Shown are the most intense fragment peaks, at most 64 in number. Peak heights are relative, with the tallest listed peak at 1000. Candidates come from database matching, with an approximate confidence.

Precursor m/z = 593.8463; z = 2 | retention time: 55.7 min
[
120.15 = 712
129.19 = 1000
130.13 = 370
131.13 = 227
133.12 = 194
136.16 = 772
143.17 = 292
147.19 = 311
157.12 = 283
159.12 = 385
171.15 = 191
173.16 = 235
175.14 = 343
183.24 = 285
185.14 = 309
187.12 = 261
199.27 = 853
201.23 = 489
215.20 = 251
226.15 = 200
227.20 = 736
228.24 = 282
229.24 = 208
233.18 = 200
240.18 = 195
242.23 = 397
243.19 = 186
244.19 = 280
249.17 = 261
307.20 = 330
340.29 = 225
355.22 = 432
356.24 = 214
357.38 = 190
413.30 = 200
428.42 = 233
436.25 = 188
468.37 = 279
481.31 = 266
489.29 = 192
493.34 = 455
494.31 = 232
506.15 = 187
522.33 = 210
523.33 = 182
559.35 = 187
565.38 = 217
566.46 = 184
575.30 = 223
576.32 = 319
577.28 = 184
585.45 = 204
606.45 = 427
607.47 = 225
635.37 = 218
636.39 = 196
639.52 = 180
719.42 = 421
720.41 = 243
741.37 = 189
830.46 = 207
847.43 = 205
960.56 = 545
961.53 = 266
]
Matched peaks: 199.27 = a2, 227.20 = b2, 960.56 = y8, 493.34 = y4, 606.45 = y5, 719.42 = y6, 307.20 = y2, 468.37 = b4, 961.53 = y8 iso1, 720.41 = y6 iso1, 340.29 = b3, 607.47 = y5 iso1, 830.46 = y7-NH3, 847.43 = y7, 436.25 = y3
Possible peptides:
1. ILLQLIGEKC[Carbamidomethyl] | confident, 99%
Modifications: carbamidomethylation on C10; Chemical formula: C53H95N13O15S; Calculated mass: 1185.6791 Da; Precursor mass error: -0.9 ppm; Explained intensity: 29%; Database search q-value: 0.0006; Organism: Exaiptasia diaphana

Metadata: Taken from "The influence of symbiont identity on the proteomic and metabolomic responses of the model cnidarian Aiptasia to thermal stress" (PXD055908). The sample was sourced from Exaiptasia diaphana. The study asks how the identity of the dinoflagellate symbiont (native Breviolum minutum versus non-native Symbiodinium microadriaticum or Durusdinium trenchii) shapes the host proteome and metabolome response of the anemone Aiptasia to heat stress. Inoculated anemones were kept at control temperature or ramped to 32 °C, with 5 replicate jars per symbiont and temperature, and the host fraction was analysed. Experimental condition: material: host tissue fraction (symbionts removed). Digestion of the proteins employed trypsin. Instrument: Orbitrap Fusion Lumos (fragmentation by HCD). MS2 resolution: low (0.5 m/z tolerance).